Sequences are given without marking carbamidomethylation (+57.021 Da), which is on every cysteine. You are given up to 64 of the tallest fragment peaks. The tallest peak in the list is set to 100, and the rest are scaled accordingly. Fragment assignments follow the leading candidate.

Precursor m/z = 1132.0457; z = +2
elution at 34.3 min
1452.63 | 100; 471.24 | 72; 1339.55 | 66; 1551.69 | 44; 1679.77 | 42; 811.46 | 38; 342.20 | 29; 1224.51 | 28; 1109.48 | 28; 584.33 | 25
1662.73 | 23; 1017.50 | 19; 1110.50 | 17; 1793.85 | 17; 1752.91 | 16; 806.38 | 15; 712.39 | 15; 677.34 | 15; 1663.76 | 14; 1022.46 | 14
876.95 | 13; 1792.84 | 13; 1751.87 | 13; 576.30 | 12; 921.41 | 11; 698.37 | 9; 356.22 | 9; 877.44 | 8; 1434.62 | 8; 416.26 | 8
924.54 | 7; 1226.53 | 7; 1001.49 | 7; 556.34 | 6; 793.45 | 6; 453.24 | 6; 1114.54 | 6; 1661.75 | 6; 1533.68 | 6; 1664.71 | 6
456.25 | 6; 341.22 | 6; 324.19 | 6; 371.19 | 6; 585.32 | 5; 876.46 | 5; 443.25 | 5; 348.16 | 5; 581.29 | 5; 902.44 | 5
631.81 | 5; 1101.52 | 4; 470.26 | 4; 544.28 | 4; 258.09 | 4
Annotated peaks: y4 at 416.26 | y5 at 576.30 | y6 at 677.34 | y7 at 806.38 | y8 at 921.41 | y9 at 1022.46 | y10 at 1109.48 | y11 at 1224.51 | y12 at 1339.55 | y13 at 1452.63 | y14 at 1551.69 | y15 at 1679.77 | y16 at 1792.84 | b3 at 342.20 | b4 at 471.24 | b5 at 584.33 | b6 at 712.39 | b7 at 811.46 | b8 at 924.54 | y13-H2O at 1434.62 | y14-H2O at 1533.68 | y15-H2O at 1661.75 | y15-NH3 at 1662.73 | b3-H2O at 324.19 | b4-H2O at 453.24 | b7-H2O at 793.45 | a5 at 556.34 | int(IQV) at 341.22 | int(LLE) at 356.22 | int(EIQ) at 371.19 | int(QVLD) at 456.25 | y16 M+1 at 1793.85
Candidate: DLLEIQVLDDSTDETCGIAR
Chance of being right: 99%
Molecular formula: C93H155N25O38S; Calculated monoisotopic mass: 2262.0686 Da; Precursor mass error: +3.7 ppm; Matched intensity: 79%; Backbone bonds with an ion: 14 of 19; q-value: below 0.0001; From protein: Glycosyl transferase, group 2 (MXAN_5740, Q1D0E6); Residues: 81-100; Species: Myxococcus xanthus; Observed mass: 2262.077 Da

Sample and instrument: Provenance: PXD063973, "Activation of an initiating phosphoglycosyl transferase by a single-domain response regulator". This sample is of Myxococcus xanthus DK 1622 origin. Sample conditions: strain: DK1622 background; material: cells. The protease here was trypsin. Measured on Orbitrap Exploris 480 (HCD).